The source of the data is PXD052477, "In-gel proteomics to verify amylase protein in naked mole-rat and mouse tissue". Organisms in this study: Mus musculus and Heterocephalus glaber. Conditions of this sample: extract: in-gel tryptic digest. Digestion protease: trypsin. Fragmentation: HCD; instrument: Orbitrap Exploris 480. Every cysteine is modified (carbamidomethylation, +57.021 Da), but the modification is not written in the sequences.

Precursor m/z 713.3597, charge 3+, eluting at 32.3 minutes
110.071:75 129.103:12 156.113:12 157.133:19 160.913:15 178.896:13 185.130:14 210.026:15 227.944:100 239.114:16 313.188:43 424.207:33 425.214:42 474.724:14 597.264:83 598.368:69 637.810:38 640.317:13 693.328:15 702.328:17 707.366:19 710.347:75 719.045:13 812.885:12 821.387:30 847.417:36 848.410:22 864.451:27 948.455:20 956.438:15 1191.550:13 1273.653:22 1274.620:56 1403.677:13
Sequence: ALQLAHTEPASATHIGDSYR (0.99)
Molecular formula: C92H144N28O31; Calculated monoisotopic mass: 2137.0552 Da; Mass error: +1.0 ppm; Intensity explained: 66%; Backbone bonds with an ion: 10 of 19; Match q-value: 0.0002; From protein: Haloacid dehalogenase-like hydrolase domain-containing protein 3 (GW7_01013, G5B1Z6); Organism: Heterocephalus glaber; Order not fixed by the main ion series: A1-L2, L4-A5, H6-T7, P9-A12, G16-D17, S18-R20
Labelled peaks: imm. H 110.071; a2 157.133; b2 185.130; internal HT 239.114; b3 313.188; y7 2+ 424.207; y3 425.214; y5 597.264; y12 2+ 637.810; y6-NH3 693.328; y13 2+ 702.328; parent-H2O 3+ 707.366; y6 710.347; y15 2+ 821.387; y7 847.417; b8 864.451; y8 948.455; b13-H2O 1273.653; y12 1274.620